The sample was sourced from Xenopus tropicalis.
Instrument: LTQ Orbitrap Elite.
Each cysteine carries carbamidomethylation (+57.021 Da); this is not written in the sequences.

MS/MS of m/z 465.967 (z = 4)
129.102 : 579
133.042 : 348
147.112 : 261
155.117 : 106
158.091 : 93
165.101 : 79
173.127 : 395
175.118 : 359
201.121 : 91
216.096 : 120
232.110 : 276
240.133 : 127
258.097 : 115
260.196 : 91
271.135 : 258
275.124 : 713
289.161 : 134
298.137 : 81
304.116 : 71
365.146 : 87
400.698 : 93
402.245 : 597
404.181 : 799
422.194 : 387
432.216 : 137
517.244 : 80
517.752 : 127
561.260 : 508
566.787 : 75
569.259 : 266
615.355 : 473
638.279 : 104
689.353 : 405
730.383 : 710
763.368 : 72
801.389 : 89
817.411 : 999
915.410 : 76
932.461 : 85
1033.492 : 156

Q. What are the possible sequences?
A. HHFFCVTNEKEQER
Posterior probability: 99%

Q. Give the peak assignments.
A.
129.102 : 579 unknown
133.042 : 348 C(cam) immonium
147.112 : 261 unknown
155.117 : 106 unknown
158.091 : 93 y(1)-NH3
165.101 : 79 unknown
173.127 : 395 internal VT-CO
175.118 : 359 y(1)
201.121 : 91 internal VT
216.096 : 120 internal TN
232.110 : 276 unknown
240.133 : 127 unknown
258.097 : 115 unknown
260.196 : 91 unknown
271.135 : 258 unknown
275.124 : 713 b(2)
289.161 : 134 unknown
298.137 : 81 unknown
304.116 : 71 unknown
365.146 : 87 b(5)++
400.698 : 93 y(6)-H2O++
402.245 : 597 unknown
404.181 : 799 b(3)-H2O
422.194 : 387 b(3)
432.216 : 137 y(3)
517.244 : 80 y(8)++
517.752 : 127 unknown
561.260 : 508 y(4)
566.787 : 75 y(9)++
569.259 : 266 b(4)
615.355 : 473 unknown
638.279 : 104 y(10)-NH3++
689.353 : 405 y(5)
730.383 : 710 unknown
763.368 : 72 unknown
801.389 : 89 y(6)-NH3
817.411 : 999 unknown
915.410 : 76 y(7)-NH3
932.461 : 85 y(7)
1033.492 : 156 y(8)

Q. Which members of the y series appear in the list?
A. y1, y3, y4, y5, y7, y8 and y9.